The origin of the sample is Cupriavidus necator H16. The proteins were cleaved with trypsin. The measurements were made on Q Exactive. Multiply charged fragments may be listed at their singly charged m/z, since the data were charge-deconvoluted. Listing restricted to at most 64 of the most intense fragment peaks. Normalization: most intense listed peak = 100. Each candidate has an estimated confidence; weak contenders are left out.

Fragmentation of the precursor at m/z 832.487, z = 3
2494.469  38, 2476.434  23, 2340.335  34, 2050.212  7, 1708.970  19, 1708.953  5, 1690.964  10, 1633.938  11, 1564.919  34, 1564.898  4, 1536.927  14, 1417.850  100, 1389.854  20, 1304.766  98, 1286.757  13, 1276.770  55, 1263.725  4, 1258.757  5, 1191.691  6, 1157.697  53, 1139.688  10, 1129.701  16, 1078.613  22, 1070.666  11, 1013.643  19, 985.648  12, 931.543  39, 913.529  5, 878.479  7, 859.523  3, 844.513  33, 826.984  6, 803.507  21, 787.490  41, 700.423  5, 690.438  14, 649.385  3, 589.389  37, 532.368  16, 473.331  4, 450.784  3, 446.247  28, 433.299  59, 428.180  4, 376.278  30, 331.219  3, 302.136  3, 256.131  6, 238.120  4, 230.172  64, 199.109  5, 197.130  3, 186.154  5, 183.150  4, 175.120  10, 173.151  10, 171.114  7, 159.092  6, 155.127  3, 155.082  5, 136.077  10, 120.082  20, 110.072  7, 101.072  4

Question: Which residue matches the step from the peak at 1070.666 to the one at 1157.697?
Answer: The gap is 87.031, which matches serine (S), residue mass 87.032.

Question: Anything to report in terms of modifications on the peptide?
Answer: Yes, it has a TMT 6/10/11-plex tag on the N-terminus, a TMT 6/10/11-plex tag on K3 and a TMT 6/10/11-plex tag on K18.

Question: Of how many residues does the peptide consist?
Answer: Residue count: 18.

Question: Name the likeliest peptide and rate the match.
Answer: [TMT6plex]-TDK[TMT6plex]PIGSFLFSGPTGVGK[TMT6plex] - confident, 99%

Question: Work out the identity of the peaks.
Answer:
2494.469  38 [unknown], 2476.434  23 [unknown], 2340.335  34 [unknown], 2050.212  7 [y16], 1708.970  19 [b12], 1708.953  5 [unknown], 1690.964  10 [b12-H2O], 1633.938  11 [b11-H2O], 1564.919  34 [b10], 1564.898  4 [unknown], 1536.927  14 [a10], 1417.850  100 [b9], 1389.854  20 [a9], 1304.766  98 [b8], 1286.757  13 [b8-H2O], 1276.770  55 [a8], 1263.725  4 [unknown], 1258.757  5 [unknown], 1191.691  6 [y10], 1157.697  53 [b7], 1139.688  10 [b7-H2O], 1129.701  16 [a7], 1078.613  22 [y9], 1070.666  11 [b6], 1013.643  19 [b5], 985.648  12 [a5], 931.543  39 [y8], 913.529  5 [y8-H2O], 878.479  7 [unknown], 859.523  3 [unknown], 844.513  33 [y7], 826.984  6 [unknown], 803.507  21 [b3], 787.490  41 [y6], 700.423  5 [b9-H2O^2], 690.438  14 [y5], 649.385  3 [unknown], 589.389  37 [y4], 532.368  16 [y3], 473.331  4 [unknown], 450.784  3 [b4^2], 446.247  28 [b2], 433.299  59 [y2], 428.180  4 [unknown], 376.278  30 [y1], 331.219  3 [b1], 302.136  3 [unknown], 256.131  6 [int(GPT)], 238.120  4 [int(GPT-H2O)], 230.172  64 [cleaved tag], 199.109  5 [int(PT)], 197.130  3 [unknown], 186.154  5 [unknown], 183.150  4 [unknown], 175.120  10 [unknown], 173.151  10 [unknown], 171.114  7 [int(IG)], 159.092  6 [unknown], 155.127  3 [unknown], 155.082  5 [int(GP)], 136.077  10 [unknown], 120.082  20 [immonium F], 110.072  7 [unknown], 101.072  4 [unknown]